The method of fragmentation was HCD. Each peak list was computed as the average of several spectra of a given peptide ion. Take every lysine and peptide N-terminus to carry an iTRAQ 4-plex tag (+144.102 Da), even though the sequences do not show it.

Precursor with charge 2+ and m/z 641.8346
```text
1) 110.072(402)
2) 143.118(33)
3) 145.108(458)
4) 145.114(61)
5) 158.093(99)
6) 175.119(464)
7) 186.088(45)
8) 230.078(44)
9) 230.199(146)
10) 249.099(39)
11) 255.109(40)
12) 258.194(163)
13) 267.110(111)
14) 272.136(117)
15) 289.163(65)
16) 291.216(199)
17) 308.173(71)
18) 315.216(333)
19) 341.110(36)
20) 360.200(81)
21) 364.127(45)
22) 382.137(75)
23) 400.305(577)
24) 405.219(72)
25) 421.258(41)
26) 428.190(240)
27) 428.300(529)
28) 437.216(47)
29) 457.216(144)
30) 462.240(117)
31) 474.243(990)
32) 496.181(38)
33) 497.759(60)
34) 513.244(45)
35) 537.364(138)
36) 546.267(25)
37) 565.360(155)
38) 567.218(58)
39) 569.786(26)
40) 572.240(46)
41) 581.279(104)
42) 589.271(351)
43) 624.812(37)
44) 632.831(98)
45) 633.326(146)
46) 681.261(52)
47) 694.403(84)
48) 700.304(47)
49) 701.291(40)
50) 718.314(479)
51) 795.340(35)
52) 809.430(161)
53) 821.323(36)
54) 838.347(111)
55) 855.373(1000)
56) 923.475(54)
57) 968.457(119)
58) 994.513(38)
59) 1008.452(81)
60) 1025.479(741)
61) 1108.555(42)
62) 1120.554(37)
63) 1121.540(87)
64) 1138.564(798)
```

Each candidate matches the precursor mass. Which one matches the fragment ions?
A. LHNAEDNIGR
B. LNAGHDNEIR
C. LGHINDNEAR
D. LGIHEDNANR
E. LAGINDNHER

D fits best.

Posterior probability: 99%
Ions assigned: 855.373: y7, 474.243: y4, 1025.479: y9, 400.305: a3, 428.300: b3, 718.314: y6, 175.119: y1, 145.108: cleaved tag, 110.072: imm H, 589.271: y5, 315.216: b2, 428.190: y7++, 258.194: b1, 809.430: b6, 565.360: b4, 230.199: a1, 633.326: precursor-NH3++, 457.216: y4-NH3, 537.364: a4, 968.457: y8, 462.240: b7++, 272.136: y2-NH3, 267.110: internal HE, 838.347: y7-NH3, 158.093: y1-NH3, 632.831: precursor-H2O++, 694.403: b5, 1008.452: y9-NH3, 360.200: y3, 382.137: internal HED, 405.219: b6++, 308.173: internal GIH, 289.163: y2, 497.759: b8++, 923.475: b7, 437.216: internal GIHE, 700.304: y6-H2O, 572.240: y5-NH3, 186.088: internal NA, 513.244: y9++, 364.127: internal HED-H2O, 230.078: internal DN, 1108.555: b9, 701.291: y6-NH3, 249.099: internal HE-H2O, 496.181: internal HEDN, 994.513: b8, 546.267: b9-NH3++